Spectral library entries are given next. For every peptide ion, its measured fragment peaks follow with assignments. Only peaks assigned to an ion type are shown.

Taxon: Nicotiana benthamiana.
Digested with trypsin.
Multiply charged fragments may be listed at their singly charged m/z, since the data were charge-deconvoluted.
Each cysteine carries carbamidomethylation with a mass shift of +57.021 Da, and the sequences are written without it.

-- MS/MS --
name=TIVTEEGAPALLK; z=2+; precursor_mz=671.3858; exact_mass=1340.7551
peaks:
129.102 = 339 (y1-18)
130.086 = 52 (y1-17)
147.113 = 161 (y1)
187.144 = 999 (a2)
215.139 = 863 (b2)
226.118 = 197 (int. GAP)
240.134 = 60 (int. APA)
242.186 = 135 (y2-18)
260.197 = 78 (y2)
314.207 = 144 (b3)
415.254 = 49 (b4)
541.370 = 349 (y5)
612.408 = 49 (y6)
669.428 = 345 (y7)
798.471 = 382 (y8)
909.506 = 48 (y9-18)
927.513 = 404 (y9)
1028.561 = 872 (y10)
1109.619 = 81 (y11-18)
1127.630 = 643 (y11)
Confidence: near certain, 99%

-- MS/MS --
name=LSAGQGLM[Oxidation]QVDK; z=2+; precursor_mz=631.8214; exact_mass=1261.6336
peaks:
101.071 = 353 (immonium Q)
129.102 = 999 (y1-18)
130.086 = 207 (y1-17)
147.113 = 724 (y1)
173.128 = 469 (a2)
183.112 = 219 (b2-18)
201.124 = 338 (b2)
254.149 = 166 (b3-18)
262.139 = 181 (y2)
636.299 = 156 (y5)
742.407 = 191 (y7-64)
806.406 = 735 (y7)
927.487 = 156 (y9-64)
991.487 = 226 (y9)
1062.527 = 325 (y10)
1149.552 = 258 (y11)
Confidence: near certain, 99%

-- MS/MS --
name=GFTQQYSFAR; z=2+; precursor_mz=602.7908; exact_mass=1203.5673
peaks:
101.071 = 153 (immonium Q)
120.081 = 295 (immonium F)
136.076 = 839 (immonium Y)
175.119 = 330 (y1)
177.102 = 533 (a2)
205.097 = 216 (b2)
246.157 = 92 (y2)
288.135 = 65 (b3-18)
306.145 = 101 (b3)
393.224 = 120 (y3)
480.256 = 415 (y4)
500.746 = 63 (y8^2+)
643.319 = 801 (y5)
753.372 = 66 (y6-18)
754.353 = 81 (y6-17)
771.377 = 999 (y6)
881.425 = 228 (y7-18)
882.409 = 174 (y7-17)
899.434 = 412 (y7)
1000.484 = 412 (y8)
Confidence: near certain, 99%

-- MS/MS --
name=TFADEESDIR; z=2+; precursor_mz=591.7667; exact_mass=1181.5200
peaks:
102.055 = 20 (immonium E)
120.081 = 183 (immonium F)
175.119 = 120 (y1)
187.071 = 17 (int. AD)
191.118 = 29 (int. FA-28)
219.112 = 24 (int. FA)
221.128 = 999 (a2)
245.076 = 15 (int. DE)
249.123 = 302 (b2)
288.203 = 284 (y2)
320.160 = 41 (b3)
332.108 = 24 (int. ESD)
435.187 = 23 (b4)
490.261 = 56 (y4)
619.300 = 114 (y5)
730.332 = 29 (y6-18)
748.346 = 178 (y6)
863.372 = 367 (y7)
916.395 = 29 (y8-18)
934.409 = 993 (y8)
1081.480 = 23 (y9)
Confidence: near certain, 99%